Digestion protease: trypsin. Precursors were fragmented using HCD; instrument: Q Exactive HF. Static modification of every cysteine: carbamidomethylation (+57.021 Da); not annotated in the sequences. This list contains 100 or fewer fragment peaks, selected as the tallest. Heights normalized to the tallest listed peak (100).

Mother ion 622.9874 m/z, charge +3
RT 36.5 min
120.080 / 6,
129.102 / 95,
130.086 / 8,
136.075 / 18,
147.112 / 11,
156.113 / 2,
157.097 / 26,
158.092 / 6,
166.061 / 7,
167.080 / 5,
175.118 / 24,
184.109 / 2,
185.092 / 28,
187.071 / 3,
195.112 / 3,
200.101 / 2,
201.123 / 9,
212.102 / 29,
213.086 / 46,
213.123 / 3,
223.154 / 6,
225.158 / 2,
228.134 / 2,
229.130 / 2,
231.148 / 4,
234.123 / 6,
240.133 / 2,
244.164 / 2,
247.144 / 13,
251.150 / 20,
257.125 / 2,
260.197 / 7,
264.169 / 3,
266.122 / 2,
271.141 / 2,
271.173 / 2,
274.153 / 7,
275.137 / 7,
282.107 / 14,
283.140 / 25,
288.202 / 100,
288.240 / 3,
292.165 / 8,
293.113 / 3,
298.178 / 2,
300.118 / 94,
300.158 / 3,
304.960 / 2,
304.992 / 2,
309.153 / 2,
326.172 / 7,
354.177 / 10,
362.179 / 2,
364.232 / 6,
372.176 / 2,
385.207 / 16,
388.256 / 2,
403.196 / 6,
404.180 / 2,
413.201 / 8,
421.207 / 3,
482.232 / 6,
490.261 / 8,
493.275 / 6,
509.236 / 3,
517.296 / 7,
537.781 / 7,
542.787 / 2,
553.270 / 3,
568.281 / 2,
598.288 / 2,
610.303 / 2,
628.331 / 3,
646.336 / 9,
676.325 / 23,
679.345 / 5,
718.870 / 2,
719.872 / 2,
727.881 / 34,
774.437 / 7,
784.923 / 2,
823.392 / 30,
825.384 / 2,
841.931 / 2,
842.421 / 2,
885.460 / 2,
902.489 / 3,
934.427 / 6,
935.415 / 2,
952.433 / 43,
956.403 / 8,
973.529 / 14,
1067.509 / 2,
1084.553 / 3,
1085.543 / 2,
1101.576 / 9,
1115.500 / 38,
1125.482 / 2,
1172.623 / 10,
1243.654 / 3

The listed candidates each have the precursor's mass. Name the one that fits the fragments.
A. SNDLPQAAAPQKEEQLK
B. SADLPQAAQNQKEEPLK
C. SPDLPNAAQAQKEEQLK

C fits best. Matched b and y ions: 7 for A, 4 for B and 17 for C.

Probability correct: 99%
Fragment assignments: 129.102 -> y1-H2O; 130.086 -> y1-NH3; 147.112 -> y1; 157.097 -> a2; 167.080 -> b2-H2O; 185.092 -> b2; 257.125 -> int NAA; 260.197 -> y2; 271.141 -> int AAQ; 282.107 -> b3-H2O; 283.140 -> int PNA; 300.118 -> b3; 326.172 -> int PDL; 354.177 -> int PNAA; 385.207 -> a4; 388.256 -> y3; 413.201 -> b4; 482.232 -> int PNAAQ; 517.296 -> y4; 542.787 -> y9-NH3^2; 553.270 -> int PNAAQA; 628.331 -> y5-H2O; 646.336 -> y5; 679.345 -> y12^2; 718.870 -> y13-H2O^2; 727.881 -> y13^2; 774.437 -> y6; 841.931 -> y15^2; 885.460 -> y7-NH3; 902.489 -> y7; 973.529 -> y8; 1084.553 -> y9-NH3; 1101.576 -> y9; 1172.623 -> y10; 1243.654 -> y11
Apparently also in the isolation window: KYEFGESDLR, 2+, precursor 622.30. Ions: 175.118 -> y1; 288.202 -> y2; 292.165 -> b2; 421.207 -> b3; 490.261 -> y4; 676.325 -> y6; 823.392 -> y7; 952.433 -> y8; 1115.500 -> y9